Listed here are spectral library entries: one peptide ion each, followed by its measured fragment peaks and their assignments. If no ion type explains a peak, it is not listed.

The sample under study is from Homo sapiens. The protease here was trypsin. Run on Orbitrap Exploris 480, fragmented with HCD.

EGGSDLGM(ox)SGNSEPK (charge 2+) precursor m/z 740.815
922.393 100 = y9
244.166 81 = y2
858.395 76 = y9-CH4SO
718.338 40 = y7
428.141 40 = b5-H2O
169.061 26 = b2-H2O
631.306 24 = y6
129.102 21 = y1-H2O
1035.481 21 = y10
147.113 20 = y1
313.115 19 = b4-H2O
598.250 15 = b7-H2O
971.482 14 = y10-CH4SO
801.377 14 = y8-CH4SO
355.198 13 = y3-H2O
226.155 12 = y2-H2O
446.152 12 = b5
1150.505 11 = y11
865.374 11 = y8
1086.508 10 = y11-CH4SO
226.082 10 = b3-H2O
460.241 9 = y4
130.087 9 = y1-NH3
541.227 7 = b6-H2O
574.283 6 = y5
317.110 6 = internal GGSD
518.242 5 = y10²⁺
614.275 5 = y6-NH3
905.366 4 = y9-NH3
Probability: 0.99

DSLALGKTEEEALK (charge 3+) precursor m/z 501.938
129.102 100 = y1-H2O
147.113 89 = y1
130.086 70 = y1-NH3
1004.525 37 = y9
559.309 28 = y10²⁺
460.278 21 = y4
331.234 19 = y3
260.196 18 = y2
493.760 17 = y9-H2O²⁺
458.242 14 = b9²⁺
986.515 9 = y9-H2O
1117.607 6 = y10
685.389 5 = b7
915.477 5 = b9
Probability: 0.90

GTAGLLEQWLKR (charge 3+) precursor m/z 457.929
159.092 100 = Imm-W
859.479 64 = y6
486.787 50 = y7²⁺
730.435 45 = y5
242.151 38 = internal AGL
972.565 30 = y7
200.140 30 = y3-NH3²⁺
269.129 28 = b4-H2O
602.380 23 = y4
572.339 21 = y9²⁺+i
571.838 20 = y9²⁺
357.211 18 = y5-NH3²⁺
607.360 15 = y10²⁺
303.214 14 = y2
416.298 14 = y3
Probability: 0.99

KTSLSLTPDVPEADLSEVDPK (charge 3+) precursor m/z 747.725
244.165 100 = y2
943.509 46 = b9
213.087 39 = internal PD
1042.578 39 = b10
227.102 33 = internal PE
731.430 31 = b7
1199.577 31 = y11
600.292 31 = y11²⁺
413.166 24 = internal PEAD
973.482 24 = y9
199.108 23 = internal TP
674.335 19 = y6
129.102 18 = y1-H2O
1024.567 14 = b10-H2O
713.419 14 = b7-H2O
298.139 14 = internal PEA
1102.526 13 = y10
312.155 12 = internal PDV
630.382 11 = b6
147.113 11 = y1
226.155 10 = y2-H2O
787.418 10 = y7
359.192 8 = y3
1014.587 8 = a10
458.260 7 = y4
526.250 7 = internal PEADL
314.134 5 = internal TPD
587.302 4 = y5
517.299 3 = b5
591.288 3 = y11-H2O²⁺
341.182 3 = y3-H2O
330.167 2 = internal LSE
Probability: 0.99